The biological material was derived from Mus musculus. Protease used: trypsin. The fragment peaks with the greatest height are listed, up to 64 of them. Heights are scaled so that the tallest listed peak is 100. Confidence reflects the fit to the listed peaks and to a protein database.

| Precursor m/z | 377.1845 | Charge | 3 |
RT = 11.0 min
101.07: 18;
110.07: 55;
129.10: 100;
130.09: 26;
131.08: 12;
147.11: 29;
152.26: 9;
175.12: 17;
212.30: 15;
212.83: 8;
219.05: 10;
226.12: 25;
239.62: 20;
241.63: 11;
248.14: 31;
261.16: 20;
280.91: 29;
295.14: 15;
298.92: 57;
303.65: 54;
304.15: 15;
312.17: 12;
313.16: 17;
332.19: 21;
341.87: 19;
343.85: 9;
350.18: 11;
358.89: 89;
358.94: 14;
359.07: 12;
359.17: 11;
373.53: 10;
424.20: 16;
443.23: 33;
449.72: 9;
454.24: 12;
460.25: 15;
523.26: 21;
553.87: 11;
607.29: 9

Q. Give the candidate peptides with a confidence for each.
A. GTHQVM[Oxidation]QANK
Probability correct: 99%

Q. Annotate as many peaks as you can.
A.
129.10  y1-H2O
110.07  immonium H
443.23  y4-NH3
147.11  y1
130.09  y1-NH3
332.19  y3
523.26  b5
261.16  y2
101.07  immonium Q
424.20  b4
460.25  y4
304.15  y5 2+
131.08  y2 2+
607.29  y5